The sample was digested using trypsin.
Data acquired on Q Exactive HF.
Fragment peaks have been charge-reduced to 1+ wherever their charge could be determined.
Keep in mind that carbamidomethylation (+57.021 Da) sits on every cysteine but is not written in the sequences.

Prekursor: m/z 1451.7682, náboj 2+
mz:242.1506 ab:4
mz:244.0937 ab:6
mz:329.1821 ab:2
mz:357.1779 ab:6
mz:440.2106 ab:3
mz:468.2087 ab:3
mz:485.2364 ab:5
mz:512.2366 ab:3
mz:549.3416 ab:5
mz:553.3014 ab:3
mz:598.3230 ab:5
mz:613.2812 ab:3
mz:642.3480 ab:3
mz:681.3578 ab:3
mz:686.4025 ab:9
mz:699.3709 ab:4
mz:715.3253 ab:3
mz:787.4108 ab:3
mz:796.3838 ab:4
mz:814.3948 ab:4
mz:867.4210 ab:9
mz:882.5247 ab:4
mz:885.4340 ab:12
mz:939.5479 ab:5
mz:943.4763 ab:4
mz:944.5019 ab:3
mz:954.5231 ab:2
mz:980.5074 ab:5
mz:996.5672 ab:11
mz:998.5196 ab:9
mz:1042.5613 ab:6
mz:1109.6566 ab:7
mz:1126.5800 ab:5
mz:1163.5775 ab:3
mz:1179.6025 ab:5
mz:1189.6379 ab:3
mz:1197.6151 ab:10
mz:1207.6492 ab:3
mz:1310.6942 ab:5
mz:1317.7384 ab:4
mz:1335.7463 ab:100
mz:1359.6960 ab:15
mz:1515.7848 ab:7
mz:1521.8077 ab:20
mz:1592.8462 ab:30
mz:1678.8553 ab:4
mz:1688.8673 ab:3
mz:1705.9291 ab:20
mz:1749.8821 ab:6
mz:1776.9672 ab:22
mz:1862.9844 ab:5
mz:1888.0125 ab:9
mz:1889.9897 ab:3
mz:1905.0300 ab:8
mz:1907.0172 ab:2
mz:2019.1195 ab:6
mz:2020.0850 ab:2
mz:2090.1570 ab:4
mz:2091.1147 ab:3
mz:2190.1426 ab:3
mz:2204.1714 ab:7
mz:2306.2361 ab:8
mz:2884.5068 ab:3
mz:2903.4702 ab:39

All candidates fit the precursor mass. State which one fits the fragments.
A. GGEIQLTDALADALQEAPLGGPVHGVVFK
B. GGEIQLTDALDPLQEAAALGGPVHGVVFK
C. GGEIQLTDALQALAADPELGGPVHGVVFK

GGEIQLTDALQALAADPELGGPVHGVVFK, listed as C. Matching b and y ions: 16 for A, 16 for B and 24 for C.

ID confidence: 99%
Annotated peaks: 242.15: internal IQ | 244.09: b3 | 329.18: a4 | 357.18: b4 | 468.21: b5-NH3 | 485.24: b5 | 549.34: y5 | 598.32: b6 | 681.36: b7-H2O | 686.40: y6 | 699.37: b7 | 796.38: b8-H2O | 814.39: b8 | 867.42: b9-H2O | 882.52: y8 | 885.43: b9 | 939.55: y9 | 944.50: y19-NH3 2+ | 980.51: b10-H2O | 996.57: y10 | 998.52: b10 | 1109.66: y11 | 1126.58: b11 | 1179.60: b12-H2O | 1197.62: b12 | 1310.69: b13 | 1317.74: y13-H2O | 1335.75: y13 | 1521.81: y15 | 1592.85: y16 | 1705.93: y17 | 1776.97: y18 | 1888.01: y19-NH3 | 1905.03: y19 | 2204.17: y22